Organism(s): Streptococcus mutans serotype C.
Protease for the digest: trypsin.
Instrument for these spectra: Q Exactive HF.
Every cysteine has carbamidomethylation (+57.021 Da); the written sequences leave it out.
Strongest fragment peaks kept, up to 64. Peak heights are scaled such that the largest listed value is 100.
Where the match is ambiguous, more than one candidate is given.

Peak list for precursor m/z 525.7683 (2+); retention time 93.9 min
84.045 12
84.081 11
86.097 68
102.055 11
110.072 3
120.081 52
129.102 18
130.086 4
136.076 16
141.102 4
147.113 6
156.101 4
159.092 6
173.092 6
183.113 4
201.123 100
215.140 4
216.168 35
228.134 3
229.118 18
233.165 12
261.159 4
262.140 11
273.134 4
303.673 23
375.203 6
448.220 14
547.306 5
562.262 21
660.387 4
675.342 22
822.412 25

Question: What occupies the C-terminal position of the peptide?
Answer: K (lysine).

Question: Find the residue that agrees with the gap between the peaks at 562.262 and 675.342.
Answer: The peaks are 113.080 apart, matching leucine or isoleucine (L/I) with residue mass 113.084.

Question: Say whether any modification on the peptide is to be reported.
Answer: None.

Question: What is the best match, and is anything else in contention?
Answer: DLFLNWDK
Certainty: secure

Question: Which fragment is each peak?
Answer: 147.113 [y1 +K] | 262.140 [y2 +D] | 448.220 [y3 +W] | 562.262 [y4 +N] | 675.342 [y5 +L] | 822.412 [y6 +F] | 229.118 [b2 +DL] | 129.102 [y1-H2O] | 130.086 [y1-NH3] | 201.123 [a2] | 228.134 [int(LN)] | 233.165 [int(LF-CO)] | 261.159 [int(LF)] | 375.203 [int(FLN)] | 84.081 [Imm-K-NH3] | 86.097 [Imm-L/I] | 120.081 [Imm-F] | 159.092 [Imm-W]

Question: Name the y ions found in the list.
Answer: y1, y2, y3, y4, y5 and y6.

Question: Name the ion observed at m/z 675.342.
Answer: That's y5 at m/z 675.342, in other words the last 5 residues (LNWDK), charge 1+.